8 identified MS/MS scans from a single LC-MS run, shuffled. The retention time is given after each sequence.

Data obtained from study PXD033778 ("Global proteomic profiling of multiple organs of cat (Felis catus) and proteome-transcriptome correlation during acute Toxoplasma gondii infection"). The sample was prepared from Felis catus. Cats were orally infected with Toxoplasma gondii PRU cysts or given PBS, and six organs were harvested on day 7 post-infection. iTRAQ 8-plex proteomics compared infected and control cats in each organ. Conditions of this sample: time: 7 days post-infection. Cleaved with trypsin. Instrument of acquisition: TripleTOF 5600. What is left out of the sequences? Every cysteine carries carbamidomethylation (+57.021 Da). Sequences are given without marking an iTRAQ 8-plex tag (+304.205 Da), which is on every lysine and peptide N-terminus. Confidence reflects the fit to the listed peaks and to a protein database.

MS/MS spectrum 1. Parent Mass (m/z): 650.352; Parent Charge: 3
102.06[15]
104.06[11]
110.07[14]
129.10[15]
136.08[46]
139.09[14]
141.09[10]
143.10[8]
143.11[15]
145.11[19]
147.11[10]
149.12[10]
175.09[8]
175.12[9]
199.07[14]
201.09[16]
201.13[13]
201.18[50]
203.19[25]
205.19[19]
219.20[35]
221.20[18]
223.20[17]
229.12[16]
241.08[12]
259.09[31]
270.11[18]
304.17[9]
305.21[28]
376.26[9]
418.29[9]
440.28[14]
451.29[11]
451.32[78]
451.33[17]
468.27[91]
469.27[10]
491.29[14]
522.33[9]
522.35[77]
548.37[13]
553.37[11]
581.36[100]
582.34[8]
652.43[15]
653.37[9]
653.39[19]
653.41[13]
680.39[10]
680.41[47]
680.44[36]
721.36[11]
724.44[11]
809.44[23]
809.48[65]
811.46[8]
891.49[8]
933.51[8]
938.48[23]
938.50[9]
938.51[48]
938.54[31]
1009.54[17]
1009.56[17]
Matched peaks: {"451.32": "y1 +K", "522.35": "y2 +A", "653.39": "y3 +M", "724.44": "y4 +A", "811.46": "y5 +S", "468.27": "b1 +Y", "581.36": "b2 +L", "809.48": "b4 +VE", "938.51": "b5 +E", "1009.54": "b6 +A", "440.28": "a1", "553.37": "a2", "652.43": "a3", "229.12": "int(VE)", "241.08": "int(EE-H2O)", "259.09": "int(EE)", "104.06": "M immonium", "136.08": "Y immonium"}
Shortlist:
#1 YLVEEAESAMAK, 99%
RT: 42.4 min

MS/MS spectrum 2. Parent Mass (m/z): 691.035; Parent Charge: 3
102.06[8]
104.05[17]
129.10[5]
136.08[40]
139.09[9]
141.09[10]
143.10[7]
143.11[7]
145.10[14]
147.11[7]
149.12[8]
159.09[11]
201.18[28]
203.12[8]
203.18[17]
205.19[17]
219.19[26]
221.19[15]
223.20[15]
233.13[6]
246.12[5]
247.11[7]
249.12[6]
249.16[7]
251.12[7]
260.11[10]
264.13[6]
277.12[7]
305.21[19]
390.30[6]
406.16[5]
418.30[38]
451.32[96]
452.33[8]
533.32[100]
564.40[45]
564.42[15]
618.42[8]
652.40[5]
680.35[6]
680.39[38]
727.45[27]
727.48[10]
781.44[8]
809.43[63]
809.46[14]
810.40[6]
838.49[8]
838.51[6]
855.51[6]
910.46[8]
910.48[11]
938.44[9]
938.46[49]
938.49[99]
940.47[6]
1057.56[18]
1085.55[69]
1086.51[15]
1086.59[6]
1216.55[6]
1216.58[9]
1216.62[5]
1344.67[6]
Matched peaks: {"451.32": "y1 +K", "564.40": "y2 +L", "727.45": "y3 +Y", "855.51": "y4 +Q", "418.30": "b1 +L", "533.32": "b2 +D", "680.39": "b3 +F", "809.43": "b4 +E", "938.46": "b5 +E", "1085.55": "b6 +F", "1216.58": "b7 +M", "838.49": "y4-NH3", "390.30": "a1", "652.40": "a3", "781.44": "a4", "260.11": "int(MQ)", "406.16": "int(FEE)", "104.05": "M immonium", "136.08": "Y immonium", "305.21": "intact tag"}
Shortlist:
#1 LDFEEFMQYLK, 99%
RT: 52.6 min

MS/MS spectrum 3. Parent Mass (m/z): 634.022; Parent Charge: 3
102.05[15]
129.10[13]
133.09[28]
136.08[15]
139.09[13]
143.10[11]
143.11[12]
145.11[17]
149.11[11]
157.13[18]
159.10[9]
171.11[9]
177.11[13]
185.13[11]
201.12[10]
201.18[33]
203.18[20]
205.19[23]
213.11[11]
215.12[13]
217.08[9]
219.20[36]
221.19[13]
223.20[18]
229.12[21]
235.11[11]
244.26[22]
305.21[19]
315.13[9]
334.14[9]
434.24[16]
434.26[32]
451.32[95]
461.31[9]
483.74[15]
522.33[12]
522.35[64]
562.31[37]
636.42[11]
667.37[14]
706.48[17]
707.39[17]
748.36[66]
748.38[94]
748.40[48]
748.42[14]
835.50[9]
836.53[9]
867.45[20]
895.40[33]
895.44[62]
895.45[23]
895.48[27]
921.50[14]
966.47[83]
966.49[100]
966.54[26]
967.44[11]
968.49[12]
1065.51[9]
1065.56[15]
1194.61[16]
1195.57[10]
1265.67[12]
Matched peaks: {"451.32": "y1 +K", "522.35": "y2 +A", "706.48": "y4 +AL", "434.26": "b1 +E", "562.31": "b2 +Q", "748.38": "b4 +AD", "895.45": "b5 +F", "966.49": "b6 +A", "1065.56": "b7 +V", "1194.61": "b8 +E", "867.45": "a5", "334.14": "int(ADF)", "102.05": "E immonium", "305.21": "intact tag"}
Shortlist:
#1 EQADFAVEALAK, 99%
RT: 61.9 min

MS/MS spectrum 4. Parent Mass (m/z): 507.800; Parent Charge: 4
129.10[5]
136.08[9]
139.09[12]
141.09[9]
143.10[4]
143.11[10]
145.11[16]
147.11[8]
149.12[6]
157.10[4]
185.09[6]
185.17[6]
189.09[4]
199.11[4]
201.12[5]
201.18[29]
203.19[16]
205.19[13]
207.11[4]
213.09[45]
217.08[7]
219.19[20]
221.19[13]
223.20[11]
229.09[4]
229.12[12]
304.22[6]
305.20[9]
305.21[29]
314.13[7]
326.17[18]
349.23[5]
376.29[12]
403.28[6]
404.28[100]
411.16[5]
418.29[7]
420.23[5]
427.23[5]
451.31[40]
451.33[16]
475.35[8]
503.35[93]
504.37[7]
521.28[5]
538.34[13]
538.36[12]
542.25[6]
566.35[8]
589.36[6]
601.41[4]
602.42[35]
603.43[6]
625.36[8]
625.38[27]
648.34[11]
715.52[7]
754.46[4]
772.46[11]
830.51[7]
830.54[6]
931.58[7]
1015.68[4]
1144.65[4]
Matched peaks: {"451.31": "y1 +K", "538.36": "y2 +S", "625.38": "y3 +S", "772.46": "y4 +F", "404.28": "b1 +V", "503.35": "b2 +V", "602.42": "b3 +V", "830.54": "b5 +ID", "931.58": "b6 +T", "648.34": "y9-H2O 2+", "376.29": "a1", "475.35": "a2", "189.09": "int(DT-CO)", "199.11": "int(TP)", "201.12": "int(ID-CO)", "213.09": "int(PD)", "217.08": "int(DT)", "229.12": "int(ID)", "305.21": "intact tag"}
Shortlist:
#1 VVVIDTPDLFSSK, 99%
RT: 42.8 min

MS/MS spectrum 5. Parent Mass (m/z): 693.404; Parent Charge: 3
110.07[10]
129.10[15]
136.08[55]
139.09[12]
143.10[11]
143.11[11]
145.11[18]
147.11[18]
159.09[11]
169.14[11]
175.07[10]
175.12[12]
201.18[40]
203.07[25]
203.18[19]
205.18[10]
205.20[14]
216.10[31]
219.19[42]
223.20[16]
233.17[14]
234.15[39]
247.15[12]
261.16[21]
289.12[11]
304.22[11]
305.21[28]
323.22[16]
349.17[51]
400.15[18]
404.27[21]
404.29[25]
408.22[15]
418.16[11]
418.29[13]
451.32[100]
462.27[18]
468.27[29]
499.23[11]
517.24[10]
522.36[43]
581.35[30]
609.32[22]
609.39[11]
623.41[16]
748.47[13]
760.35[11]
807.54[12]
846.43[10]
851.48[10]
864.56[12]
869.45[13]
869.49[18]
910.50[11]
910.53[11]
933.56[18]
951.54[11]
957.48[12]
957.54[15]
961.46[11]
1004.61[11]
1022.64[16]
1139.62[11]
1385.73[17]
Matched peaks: {"451.32": "y1 +K", "522.36": "y2 +A", "623.41": "y3 +T", "957.54": "y7", "462.27": "y12 3+", "468.27": "b1 +Y", "581.35": "b2 +L", "807.54": "b4 +IL", "864.56": "b5 +G", "1022.64": "b7 +SA", "933.56": "b6-H2O", "1004.61": "b7-H2O", "216.10": "int(GSA)", "136.08": "Y immonium"}
Shortlist:
#1 YLILGSAVGGGYTAK, 99%
RT: 39.9 min

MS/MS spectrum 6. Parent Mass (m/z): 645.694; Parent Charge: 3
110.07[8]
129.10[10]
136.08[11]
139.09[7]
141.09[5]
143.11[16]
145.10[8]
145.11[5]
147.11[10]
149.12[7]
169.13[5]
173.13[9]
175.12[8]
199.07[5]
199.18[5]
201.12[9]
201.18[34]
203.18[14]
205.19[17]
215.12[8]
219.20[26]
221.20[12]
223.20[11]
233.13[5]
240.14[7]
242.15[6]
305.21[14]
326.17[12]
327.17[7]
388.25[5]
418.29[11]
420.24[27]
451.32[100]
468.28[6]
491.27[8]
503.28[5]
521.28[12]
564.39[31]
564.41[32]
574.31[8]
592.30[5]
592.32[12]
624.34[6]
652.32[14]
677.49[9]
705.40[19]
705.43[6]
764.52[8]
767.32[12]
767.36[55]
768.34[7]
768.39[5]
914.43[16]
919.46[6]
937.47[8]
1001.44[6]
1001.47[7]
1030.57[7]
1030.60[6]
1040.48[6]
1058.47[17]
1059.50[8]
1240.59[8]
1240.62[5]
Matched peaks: {"451.32": "y1 +K", "564.41": "y2 +I", "677.49": "y3 +L", "764.52": "y4 +S", "420.24": "b1 +D", "521.28": "b2 +T", "652.32": "b3 +M", "767.36": "b4 +D", "914.43": "b5 +F", "1001.44": "b6 +S", "1058.47": "b7 +G", "503.28": "b2-H2O", "1040.48": "b7-H2O", "1240.59": "b9-H2O", "624.34": "a3", "173.13": "int(LS-CO)", "201.12": "int(LS)", "305.21": "intact tag"}
Shortlist:
#1 DTMDFSGLSLIK, 99%
RT: 43.5 min

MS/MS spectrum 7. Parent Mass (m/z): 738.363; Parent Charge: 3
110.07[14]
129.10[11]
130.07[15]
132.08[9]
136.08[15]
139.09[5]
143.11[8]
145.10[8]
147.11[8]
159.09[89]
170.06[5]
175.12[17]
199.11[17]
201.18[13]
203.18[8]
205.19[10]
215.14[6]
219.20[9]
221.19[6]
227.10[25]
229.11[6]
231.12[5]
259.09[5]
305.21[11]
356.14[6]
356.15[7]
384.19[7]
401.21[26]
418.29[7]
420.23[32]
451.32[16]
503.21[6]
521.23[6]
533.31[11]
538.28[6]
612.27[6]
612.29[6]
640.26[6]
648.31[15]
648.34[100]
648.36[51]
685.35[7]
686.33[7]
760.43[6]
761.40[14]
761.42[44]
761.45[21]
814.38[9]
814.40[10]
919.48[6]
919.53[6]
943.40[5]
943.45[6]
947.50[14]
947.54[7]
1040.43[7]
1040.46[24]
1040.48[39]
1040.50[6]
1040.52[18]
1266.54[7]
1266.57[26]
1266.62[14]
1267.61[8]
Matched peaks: {"175.12": "y1 +R", "401.21": "y3 +PE", "538.28": "y4 +H", "685.35": "y5 +F", "814.38": "y6 +E", "1040.48": "y8 +PE", "1266.57": "y10 +PE", "420.23": "b1 +D", "533.31": "b2 +L", "648.34": "b3 +D", "761.42": "b4 +L", "947.50": "b5 +W", "384.19": "y3-NH3", "199.11": "int(PE-CO)", "227.10": "int(PE)", "259.09": "int(EE)", "356.14": "int(EPE)", "110.07": "H immonium", "159.09": "W immonium", "305.21": "intact tag"}
Shortlist:
#1 DLDLWPEPEEFHPER, 99%
RT: 40.4 min

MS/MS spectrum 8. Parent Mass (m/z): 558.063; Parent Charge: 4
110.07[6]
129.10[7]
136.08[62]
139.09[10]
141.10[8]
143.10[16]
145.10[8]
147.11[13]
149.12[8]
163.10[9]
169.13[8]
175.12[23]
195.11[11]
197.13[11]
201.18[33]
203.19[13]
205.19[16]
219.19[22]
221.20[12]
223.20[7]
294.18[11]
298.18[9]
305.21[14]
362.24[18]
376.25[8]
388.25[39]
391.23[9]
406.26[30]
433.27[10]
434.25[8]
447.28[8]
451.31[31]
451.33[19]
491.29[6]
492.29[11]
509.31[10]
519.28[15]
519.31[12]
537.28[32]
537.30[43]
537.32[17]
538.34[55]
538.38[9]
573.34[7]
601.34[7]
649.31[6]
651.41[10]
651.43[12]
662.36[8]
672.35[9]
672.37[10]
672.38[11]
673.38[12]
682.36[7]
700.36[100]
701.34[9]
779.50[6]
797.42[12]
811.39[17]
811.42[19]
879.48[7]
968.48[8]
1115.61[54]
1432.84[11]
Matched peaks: {"538.34": "y2 +SK", "651.43": "y3 +L", "779.50": "y4 +Q", "1432.84": "y11", "406.26": "b1 +T", "537.30": "b2 +M", "700.36": "b3 +Y", "797.42": "b4 +P", "519.28": "b2-H2O", "682.36": "b3-H2O", "509.31": "a2", "672.37": "a3", "136.08": "Y immonium", "305.21": "intact tag"}
Shortlist:
#1 TMYPPPVTSTAQLSK, 99%
RT: 29.3 min